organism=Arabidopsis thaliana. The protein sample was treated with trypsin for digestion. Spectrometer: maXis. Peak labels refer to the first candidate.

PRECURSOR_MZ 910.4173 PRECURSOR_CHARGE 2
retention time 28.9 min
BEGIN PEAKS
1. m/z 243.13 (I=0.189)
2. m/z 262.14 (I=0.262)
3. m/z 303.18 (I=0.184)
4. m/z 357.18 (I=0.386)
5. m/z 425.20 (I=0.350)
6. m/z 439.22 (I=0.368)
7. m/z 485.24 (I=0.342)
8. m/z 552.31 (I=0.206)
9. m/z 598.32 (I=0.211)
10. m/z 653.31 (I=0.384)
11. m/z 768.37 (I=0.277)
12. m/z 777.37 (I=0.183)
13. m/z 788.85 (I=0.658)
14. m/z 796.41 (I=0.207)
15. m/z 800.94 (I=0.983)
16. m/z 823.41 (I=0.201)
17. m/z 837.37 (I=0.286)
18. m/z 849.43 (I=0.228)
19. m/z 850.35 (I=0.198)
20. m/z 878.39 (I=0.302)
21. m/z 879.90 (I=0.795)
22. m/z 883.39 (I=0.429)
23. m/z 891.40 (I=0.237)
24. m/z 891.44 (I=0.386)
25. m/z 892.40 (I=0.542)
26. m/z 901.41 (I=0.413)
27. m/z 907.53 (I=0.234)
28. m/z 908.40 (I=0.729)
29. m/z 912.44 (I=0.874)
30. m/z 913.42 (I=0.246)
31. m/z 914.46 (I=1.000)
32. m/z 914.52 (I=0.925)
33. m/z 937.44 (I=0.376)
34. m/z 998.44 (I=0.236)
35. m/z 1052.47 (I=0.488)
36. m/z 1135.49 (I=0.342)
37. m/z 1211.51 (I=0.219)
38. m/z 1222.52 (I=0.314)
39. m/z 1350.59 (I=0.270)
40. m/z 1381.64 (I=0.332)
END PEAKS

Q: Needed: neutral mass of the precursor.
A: Applying (m/z − 1.00728) × 2 yields 1818.820 Da.

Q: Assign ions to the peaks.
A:
y3 439.22
y4 552.31
y6 768.37
y7 883.39
y8 998.44
y9 1135.49
y10 1222.52
y11 1350.59
b2 243.13
b3 357.18
b5 598.32
b8 937.44
b9 1052.47
b12 1381.64
b14^2 837.37
prec-H2O^2 901.41
internal ENLQ 485.24

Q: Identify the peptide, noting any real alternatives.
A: IENLQSHDN(deam)SEIYEK (0.99)

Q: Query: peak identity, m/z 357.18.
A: For m/z 357.18, the assignment is b3: the first 3 residues (IEN), charge 1+.